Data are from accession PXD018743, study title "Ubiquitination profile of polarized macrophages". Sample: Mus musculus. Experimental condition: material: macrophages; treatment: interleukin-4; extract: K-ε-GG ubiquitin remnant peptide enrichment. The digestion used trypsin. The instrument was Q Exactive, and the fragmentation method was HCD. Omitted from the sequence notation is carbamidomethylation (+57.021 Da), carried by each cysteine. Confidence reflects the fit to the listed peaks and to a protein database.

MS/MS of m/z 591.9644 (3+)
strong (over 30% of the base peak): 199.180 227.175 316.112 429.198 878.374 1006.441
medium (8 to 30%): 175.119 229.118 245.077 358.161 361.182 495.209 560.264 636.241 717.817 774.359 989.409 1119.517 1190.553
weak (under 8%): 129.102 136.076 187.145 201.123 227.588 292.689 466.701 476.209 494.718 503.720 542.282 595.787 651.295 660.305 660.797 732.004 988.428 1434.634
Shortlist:
  LLIDEAIQK(gg)CDGER (99%)
Formula: C73H124N22O27S; Theoretical neutral mass: 1772.8727 Da; Precursor mass error: -0.7 ppm; Cleavages seen: 11 of 13; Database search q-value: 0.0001; Protein: Serine--tRNA ligase, cytoplasmic (Sars1, P26638); Position in protein: 108-121; Neutral mass: 1772.871 Da; Order not fixed by the main ion series: G12-E13
Explained peaks: 175.12 -> y1, 199.18 -> a2, 201.12 -> int ID-CO, 227.18 -> b2, 229.12 -> int ID, 245.08 -> int DE, 316.11 -> int DEA, 358.16 -> int IDE, 361.18 -> y3, 429.20 -> int IDEA, 476.21 -> y4, 494.72 -> y7-H2O++, 495.21 -> y7-NH3++, 503.72 -> y7++, 560.26 -> y8++, 595.79 -> y9++, 636.24 -> y5, 651.30 -> y10-H2O++, 660.31 -> y10++, 717.82 -> y11++, 774.36 -> y12++, 878.37 -> y6, 988.43 -> y7-H2O, 989.41 -> y7-NH3, 1006.44 -> y7, 1119.52 -> y8, 1190.55 -> y9, 1434.63 -> y11